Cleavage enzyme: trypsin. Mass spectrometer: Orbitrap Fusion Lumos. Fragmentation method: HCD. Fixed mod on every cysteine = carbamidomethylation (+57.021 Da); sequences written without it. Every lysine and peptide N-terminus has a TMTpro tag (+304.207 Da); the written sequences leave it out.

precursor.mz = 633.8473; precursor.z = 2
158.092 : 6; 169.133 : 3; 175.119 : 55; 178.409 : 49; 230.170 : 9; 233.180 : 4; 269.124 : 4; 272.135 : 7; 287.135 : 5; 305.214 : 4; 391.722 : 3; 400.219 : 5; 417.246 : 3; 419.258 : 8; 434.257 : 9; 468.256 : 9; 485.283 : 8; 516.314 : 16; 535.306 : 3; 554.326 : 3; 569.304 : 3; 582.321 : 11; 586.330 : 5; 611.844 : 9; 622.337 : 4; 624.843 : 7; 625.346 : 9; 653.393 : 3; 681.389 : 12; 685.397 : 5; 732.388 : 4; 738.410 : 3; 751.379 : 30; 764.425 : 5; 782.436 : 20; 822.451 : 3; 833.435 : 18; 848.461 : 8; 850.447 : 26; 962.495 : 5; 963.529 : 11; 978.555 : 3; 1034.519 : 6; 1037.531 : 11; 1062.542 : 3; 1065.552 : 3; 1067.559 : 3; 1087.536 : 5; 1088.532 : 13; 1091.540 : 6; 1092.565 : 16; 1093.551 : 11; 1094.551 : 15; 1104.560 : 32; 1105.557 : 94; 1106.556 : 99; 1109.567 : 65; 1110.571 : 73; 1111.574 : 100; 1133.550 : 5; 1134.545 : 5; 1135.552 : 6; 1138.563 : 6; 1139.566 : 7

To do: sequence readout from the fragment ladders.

Converting the precursor at m/z 633.8473 (2+) to neutral mass gives 1265.680 Da.

y ladder from the C-terminus, baseline water + proton = 19.018:
y1 175.119: +156.101 = R
y3 417.246: +242.127 = possibly E + L/I
y4 516.314: +99.068 = V
y6 732.388: +216.074 = possibly D + T, or E + S
y7 833.435: +101.047 = T
Gap between the last y ion and the whole peptide (MH+): 433.25 = E with the terminal +304.21

b ions, from the N-terminus, starting at a proton (1.007):
b1 434.257: +433.250 = E with the terminal +304.21
b2 535.306: +101.049 = T
b3 622.337: +87.031 = S
b4 751.379: +129.042 = E
b5 850.447: +99.068 = V
b6 963.529: +113.082 = L/I
b7 1092.565: +129.036 = E
End of the b ladder to MH+ - H2O: 156.11 = R

Peptide matched to the spectrum: ETSEVLER, computed mass 1265.679 Da. Caveat: nothing in these steps tells L from I.

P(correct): 0.99
Peaks accounted for:
y1 175.119
y3 417.246
y4 516.314
y6 732.388
y7 833.435
b1 434.257
b2 535.306
b3 622.337
b4 751.379
b5 850.447
b6 963.529
b7 1092.565
y1-NH3 158.092
y2-NH3 287.135
y3-NH3 400.219
a5 822.451
precursor-H2O++ 624.843
intact tag 305.214
precursor-H2O++ isotope 625.346
Apparently also in the isolation window: NYVTPVNR (2+, m/z 633.86): y4 485.283, b2 582.321, y5 586.330, b3 681.389, y6 685.397, b4 782.436, y7 848.461, b6 978.555